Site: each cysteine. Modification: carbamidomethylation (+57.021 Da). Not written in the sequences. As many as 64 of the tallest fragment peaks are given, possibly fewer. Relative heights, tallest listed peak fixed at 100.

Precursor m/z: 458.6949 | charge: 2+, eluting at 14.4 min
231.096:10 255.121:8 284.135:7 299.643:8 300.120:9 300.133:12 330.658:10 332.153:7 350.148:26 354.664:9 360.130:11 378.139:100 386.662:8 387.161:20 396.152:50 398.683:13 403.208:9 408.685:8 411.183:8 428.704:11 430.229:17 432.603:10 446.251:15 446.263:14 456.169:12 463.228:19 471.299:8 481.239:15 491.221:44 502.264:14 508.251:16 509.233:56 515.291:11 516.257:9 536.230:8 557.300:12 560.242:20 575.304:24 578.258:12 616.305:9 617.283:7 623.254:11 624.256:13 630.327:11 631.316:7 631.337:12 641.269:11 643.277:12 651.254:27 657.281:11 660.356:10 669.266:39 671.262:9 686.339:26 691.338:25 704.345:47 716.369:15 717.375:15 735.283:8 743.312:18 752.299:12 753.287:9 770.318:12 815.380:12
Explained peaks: b3 +EEH (396.15), b4 +L (509.23), b4++ (255.12), b5 +C (669.27), b6 +T (770.32), y5-NH3 (641.27), b3-H2O (378.14), b4-H2O (491.22), b5-H2O (651.25), b6-H2O (752.30), a2 (231.10), a4 (481.24), internal-HLC (411.18)
Leading candidate: EEHLCTQ
Reliability: leaning, 75%
Could also be: something unlisted [doubtful, 25%]

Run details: Sample origin: Homo sapiens. Sample details: strain: FreeStyle 293-F; material: cells; treatment: glucagon (1-29); dose: 1 µM; time: 10 min. Digestion: trypsin.